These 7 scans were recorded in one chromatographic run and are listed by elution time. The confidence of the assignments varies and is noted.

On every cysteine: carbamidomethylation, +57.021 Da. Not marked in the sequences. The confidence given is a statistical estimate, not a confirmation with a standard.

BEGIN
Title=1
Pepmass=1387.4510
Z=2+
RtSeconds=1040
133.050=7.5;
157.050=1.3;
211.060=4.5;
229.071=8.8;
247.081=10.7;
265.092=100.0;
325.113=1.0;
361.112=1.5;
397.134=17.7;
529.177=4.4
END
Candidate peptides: none found
Observed mass: 2772.887 Da

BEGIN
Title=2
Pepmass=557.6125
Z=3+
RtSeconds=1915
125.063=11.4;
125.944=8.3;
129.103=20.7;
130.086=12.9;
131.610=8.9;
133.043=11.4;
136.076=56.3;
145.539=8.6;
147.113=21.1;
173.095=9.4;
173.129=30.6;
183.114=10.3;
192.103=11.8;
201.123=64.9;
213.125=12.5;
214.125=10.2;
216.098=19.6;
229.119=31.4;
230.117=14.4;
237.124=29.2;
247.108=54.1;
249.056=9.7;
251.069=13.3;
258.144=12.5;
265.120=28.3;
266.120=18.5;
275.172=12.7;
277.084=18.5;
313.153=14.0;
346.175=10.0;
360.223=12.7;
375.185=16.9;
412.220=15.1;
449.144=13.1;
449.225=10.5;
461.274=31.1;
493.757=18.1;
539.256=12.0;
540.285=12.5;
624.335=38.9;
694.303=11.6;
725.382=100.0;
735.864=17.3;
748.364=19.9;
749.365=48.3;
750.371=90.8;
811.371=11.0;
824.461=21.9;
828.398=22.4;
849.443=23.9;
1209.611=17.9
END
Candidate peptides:
- VESQSGSATVTYSNIK (90%)
Calculated monoisotopic mass: 1669.8159 Da
Observed mass: 1669.816 Da
Order not fixed by the main ion series: V1-E2, S3-T9, S13-I15
Labelled peaks:
y1	147.113
y4	461.274
y5	624.335
y6	725.382
y7	824.461
b2	229.119
y1-H2O	129.103
y1-NH3	130.086
y12-H2O	1209.611
a2	201.123
internal-GSA	216.098
imm Y	136.076

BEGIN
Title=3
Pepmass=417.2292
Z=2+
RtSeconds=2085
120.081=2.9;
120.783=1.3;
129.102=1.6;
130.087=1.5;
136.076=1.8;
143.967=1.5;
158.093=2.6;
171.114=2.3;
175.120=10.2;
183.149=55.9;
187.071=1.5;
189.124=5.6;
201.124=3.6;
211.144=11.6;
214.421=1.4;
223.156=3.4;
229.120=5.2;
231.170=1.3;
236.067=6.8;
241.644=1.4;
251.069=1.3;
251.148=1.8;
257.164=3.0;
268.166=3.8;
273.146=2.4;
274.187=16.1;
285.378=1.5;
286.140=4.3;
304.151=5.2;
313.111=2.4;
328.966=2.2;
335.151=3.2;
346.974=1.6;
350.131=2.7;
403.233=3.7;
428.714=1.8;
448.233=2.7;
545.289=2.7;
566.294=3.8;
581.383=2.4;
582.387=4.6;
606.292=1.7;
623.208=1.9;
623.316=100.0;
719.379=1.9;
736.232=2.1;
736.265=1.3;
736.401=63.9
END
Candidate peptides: none found
Observed mass: 832.444 Da

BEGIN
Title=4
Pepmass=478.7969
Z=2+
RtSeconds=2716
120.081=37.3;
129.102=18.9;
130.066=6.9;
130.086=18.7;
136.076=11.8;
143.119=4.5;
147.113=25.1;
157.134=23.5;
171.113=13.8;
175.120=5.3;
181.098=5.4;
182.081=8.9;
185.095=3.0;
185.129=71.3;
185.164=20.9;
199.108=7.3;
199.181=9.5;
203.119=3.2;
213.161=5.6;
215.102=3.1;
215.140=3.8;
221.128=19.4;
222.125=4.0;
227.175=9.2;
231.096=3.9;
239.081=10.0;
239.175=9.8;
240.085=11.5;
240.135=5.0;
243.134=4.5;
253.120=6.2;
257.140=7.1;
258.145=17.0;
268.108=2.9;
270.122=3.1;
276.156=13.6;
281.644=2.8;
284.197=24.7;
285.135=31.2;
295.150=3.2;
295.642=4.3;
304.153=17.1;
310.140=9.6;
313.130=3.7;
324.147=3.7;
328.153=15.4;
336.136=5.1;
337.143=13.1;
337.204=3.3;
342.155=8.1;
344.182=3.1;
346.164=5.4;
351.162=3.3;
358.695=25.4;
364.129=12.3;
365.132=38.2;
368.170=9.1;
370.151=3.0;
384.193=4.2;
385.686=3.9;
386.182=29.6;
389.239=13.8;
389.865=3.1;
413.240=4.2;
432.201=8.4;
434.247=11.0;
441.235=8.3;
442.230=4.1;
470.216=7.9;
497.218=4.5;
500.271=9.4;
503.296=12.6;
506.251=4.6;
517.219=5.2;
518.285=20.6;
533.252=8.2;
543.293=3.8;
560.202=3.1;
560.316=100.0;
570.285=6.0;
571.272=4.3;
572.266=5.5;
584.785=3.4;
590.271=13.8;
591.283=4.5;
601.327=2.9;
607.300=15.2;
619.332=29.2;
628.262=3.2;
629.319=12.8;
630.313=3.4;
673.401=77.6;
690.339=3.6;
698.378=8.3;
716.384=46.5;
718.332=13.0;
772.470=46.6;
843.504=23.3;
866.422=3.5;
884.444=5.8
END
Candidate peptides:
- IAVIGGTGLR (90%)
Calculated monoisotopic mass: 955.5815 Da
Observed mass: 955.579 Da
Order not fixed by the main ion series: G6-L9
Labelled peaks:
y1	175.120
y5	503.296
y6	560.316
y7	673.401
y7^2	337.204
y8	772.470
y9	843.504
b2	185.129
b3	284.197
y6-NH3	543.293
a2	157.134
Likely interfering peptide: TFHFGQPTELEK (3+, m/z 478.57): y1 147.113, y2 276.156, b3 386.182, y3 389.239, y4 518.285, b4 533.252, b5 590.271, y5 619.332, y6 716.384, b6 718.332

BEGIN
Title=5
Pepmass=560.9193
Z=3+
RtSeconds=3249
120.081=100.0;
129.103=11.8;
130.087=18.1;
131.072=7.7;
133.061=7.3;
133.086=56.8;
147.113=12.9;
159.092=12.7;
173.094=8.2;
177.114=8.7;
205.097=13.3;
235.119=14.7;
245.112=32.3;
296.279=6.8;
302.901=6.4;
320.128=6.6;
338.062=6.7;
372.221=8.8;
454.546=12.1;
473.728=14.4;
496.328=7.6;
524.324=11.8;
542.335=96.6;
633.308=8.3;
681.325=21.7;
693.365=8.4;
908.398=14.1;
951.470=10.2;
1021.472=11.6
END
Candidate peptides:
- FGDPGWLYHEACTK (90%)
Calculated monoisotopic mass: 1679.7402 Da
Observed mass: 1679.736 Da
Order not fixed by the main ion series: F1-G2, P4-W6, Y8-T13
Labelled peaks:
y1	147.113
y7	908.398
y8	1021.472
y11^2	681.325
b2	205.097
b3	320.128
y1-H2O	129.103
y1-NH3	130.087
imm F	120.081
imm W	159.092

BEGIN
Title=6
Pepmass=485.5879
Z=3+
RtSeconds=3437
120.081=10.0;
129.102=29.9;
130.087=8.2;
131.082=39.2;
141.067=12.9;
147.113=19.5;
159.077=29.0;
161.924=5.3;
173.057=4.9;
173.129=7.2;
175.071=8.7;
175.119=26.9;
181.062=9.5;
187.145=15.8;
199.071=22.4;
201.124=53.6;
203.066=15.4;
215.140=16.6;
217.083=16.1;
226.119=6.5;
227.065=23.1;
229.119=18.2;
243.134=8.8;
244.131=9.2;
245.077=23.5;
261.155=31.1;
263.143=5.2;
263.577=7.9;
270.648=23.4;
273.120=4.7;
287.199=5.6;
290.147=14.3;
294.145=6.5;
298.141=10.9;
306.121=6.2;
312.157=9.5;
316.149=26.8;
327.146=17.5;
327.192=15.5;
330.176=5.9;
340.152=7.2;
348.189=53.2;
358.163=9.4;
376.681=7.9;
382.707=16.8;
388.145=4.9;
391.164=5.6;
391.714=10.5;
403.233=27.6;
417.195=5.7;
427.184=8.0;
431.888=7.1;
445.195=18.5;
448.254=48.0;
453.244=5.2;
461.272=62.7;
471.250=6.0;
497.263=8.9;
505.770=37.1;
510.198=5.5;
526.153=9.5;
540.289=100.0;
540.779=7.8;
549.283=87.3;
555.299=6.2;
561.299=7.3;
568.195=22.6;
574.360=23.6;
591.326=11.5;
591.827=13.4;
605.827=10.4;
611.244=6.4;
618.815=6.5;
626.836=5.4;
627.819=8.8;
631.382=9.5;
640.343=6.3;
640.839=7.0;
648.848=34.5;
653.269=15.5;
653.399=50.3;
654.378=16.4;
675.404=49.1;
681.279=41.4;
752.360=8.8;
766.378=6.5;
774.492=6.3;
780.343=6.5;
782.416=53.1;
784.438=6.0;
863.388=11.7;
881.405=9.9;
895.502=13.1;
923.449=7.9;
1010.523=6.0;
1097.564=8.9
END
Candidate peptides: none found
Observed mass: 1453.742 Da

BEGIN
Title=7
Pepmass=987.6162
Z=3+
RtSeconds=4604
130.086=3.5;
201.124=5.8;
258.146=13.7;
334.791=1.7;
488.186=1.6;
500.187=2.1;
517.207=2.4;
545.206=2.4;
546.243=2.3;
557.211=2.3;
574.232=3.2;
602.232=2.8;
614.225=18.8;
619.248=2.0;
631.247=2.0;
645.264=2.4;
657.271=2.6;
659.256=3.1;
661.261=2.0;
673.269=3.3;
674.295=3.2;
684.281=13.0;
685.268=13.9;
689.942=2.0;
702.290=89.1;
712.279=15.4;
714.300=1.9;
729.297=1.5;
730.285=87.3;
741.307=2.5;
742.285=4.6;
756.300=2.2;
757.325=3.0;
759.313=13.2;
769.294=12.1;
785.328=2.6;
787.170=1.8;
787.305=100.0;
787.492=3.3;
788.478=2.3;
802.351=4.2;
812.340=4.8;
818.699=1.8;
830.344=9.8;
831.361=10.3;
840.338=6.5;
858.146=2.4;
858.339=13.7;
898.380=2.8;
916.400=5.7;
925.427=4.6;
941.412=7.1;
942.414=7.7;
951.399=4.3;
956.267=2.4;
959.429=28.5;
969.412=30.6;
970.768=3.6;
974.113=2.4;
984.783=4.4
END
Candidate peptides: none found
Observed mass: 2959.827 Da

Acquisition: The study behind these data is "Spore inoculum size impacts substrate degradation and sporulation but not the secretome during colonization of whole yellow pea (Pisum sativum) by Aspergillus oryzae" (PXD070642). Species listed for the study: Lathyrus oleraceus and Aspergillus oryzae RIB40. Aqueous extracts of colonized peas; SDC lysis, TCEP/CAA reduction-alkylation, Lys-C/trypsin digestion, C18 cleanup; nanoLC C18 85 min gradient, Orbitrap Exploris 480 DDA HCD, technical triplicates. Recorded for this sample: material: aqueous extract of colonized pea; time: 7 days; medium: whole yellow pea (solid-state fermentation). Enzyme: trypsin. For these measurements the instrument was Orbitrap Exploris 480.